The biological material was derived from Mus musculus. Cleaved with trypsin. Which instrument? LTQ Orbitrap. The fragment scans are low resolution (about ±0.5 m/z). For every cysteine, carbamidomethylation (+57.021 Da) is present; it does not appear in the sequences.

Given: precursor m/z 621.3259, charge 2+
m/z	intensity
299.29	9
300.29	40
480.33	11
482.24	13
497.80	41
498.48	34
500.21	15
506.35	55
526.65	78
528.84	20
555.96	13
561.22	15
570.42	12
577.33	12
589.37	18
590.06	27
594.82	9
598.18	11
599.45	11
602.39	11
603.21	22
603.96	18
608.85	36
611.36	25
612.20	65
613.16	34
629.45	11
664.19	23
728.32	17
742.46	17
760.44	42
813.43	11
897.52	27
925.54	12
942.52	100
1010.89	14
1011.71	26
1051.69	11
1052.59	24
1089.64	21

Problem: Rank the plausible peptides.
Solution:
1) MVNHFIAEFK(+6.02) (confidence 0.99)

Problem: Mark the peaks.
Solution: 300.29 [y2]; 500.21 [y4]; 760.44 [y6]; 897.52 [y7]; 1011.71 [y8]; 506.35 [y8^2]; 555.96 [y9^2]; 482.24 [b4]; 629.45 [b5]; 742.46 [b6]; 813.43 [b7]; 942.52 [b8]; 1089.64 [b9]; 611.36 [b5-H2O]; 925.54 [b8-NH3]; 612.20 [prec-H2O^2]

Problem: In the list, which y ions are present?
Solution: y2, y4, y6, y7, y8 and y9.

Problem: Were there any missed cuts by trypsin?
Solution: Zero missed sites.